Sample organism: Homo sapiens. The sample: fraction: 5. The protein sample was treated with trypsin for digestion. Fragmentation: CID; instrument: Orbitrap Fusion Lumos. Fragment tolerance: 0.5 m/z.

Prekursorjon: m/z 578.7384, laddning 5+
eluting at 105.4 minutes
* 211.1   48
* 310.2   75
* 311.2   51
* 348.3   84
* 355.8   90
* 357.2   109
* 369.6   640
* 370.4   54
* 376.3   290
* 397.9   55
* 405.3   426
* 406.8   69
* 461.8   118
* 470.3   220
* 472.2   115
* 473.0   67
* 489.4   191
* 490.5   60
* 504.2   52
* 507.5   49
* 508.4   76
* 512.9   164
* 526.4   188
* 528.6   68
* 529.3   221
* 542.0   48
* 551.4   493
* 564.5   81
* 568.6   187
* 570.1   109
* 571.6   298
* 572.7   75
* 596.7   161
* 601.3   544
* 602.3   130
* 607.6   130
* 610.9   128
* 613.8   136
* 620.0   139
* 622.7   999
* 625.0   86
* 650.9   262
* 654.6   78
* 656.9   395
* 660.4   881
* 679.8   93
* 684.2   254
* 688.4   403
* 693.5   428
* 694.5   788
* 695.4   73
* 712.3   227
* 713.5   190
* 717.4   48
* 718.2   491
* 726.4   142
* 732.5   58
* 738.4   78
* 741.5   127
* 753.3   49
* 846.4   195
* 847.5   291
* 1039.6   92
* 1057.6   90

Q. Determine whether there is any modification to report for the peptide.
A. Yes - a TMT 6/10/11-plex tag on the N-terminus, a TMT 6/10/11-plex tag on K8 and a TMT 6/10/11-plex tag on K19.

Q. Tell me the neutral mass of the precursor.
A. 2888.656 Da [(m/z − 1.00728) × 5].

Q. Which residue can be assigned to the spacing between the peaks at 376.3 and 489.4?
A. Observed 113.1, residue mass 113.1, matched to leucine or isoleucine (L/I).

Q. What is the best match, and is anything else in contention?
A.
- (+229.16)-ELEHALEK(+229.16)NEVDLVVHSLK(+229.16) 0.99

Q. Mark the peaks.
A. y4^2 at 357.2, b4^2 at 369.6, y1 at 376.3, b5^2 at 405.3, y5^2 at 406.8, b6^2 at 461.8, b2 at 472.2, y2 at 489.4, y2 13C at 490.5, y7^2 at 512.9, b7^2 at 526.4, b10^3 at 551.4, b3 at 601.3, b3 13C at 602.3, y12^3 at 613.8, y9^2 at 620.0, b12^3 at 622.7, y13^3 at 656.9, b13^3 at 660.4, y10^2 at 684.2, b14^3 at 693.5, y14^3 at 694.5, y15^3 at 718.2, y11-H2O^2 at 732.5, b4 at 738.4, y11^2 at 741.5, b14^2 at 1039.6

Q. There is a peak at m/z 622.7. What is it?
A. The signal at m/z 622.7 is annotated b12^3: the first 12 residues (ELEHALEKNEVD), charge 3+.

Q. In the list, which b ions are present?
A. b2, b3, b4, b5, b6, b7, b10, b12, b13 and b14.

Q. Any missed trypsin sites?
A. Total missed: 1 (after K8).